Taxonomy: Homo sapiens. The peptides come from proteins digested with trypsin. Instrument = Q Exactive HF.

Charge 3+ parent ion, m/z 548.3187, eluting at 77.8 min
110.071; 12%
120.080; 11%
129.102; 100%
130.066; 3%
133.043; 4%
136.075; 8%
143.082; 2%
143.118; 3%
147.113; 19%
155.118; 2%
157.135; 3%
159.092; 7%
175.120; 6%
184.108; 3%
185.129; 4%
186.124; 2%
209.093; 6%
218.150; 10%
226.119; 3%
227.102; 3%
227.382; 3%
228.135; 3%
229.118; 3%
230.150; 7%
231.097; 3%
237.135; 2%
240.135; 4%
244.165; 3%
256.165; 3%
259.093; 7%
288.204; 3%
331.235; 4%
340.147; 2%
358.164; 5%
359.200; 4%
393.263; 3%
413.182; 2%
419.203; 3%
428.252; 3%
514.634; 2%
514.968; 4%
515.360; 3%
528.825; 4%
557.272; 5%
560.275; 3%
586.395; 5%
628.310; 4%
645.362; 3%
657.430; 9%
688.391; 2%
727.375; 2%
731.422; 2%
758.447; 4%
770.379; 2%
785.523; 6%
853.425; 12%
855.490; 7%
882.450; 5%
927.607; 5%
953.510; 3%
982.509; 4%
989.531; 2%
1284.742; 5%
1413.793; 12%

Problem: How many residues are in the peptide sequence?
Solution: 16 amino acid residues.

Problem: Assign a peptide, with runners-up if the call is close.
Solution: TKEEVEAAKAAALLAK, probability 99%

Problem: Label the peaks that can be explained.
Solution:
mz,ion
129.102,y1-H2O
147.113,y1
218.150,y2
230.150,b2
256.165,internal AAL
331.235,y3
393.263,y8^2
514.634,y15^3
514.968,y15^3+i
515.360,y5
528.825,y11^2
586.395,y6
657.430,y7
785.523,y8
927.607,y10
1284.742,y13
1413.793,y14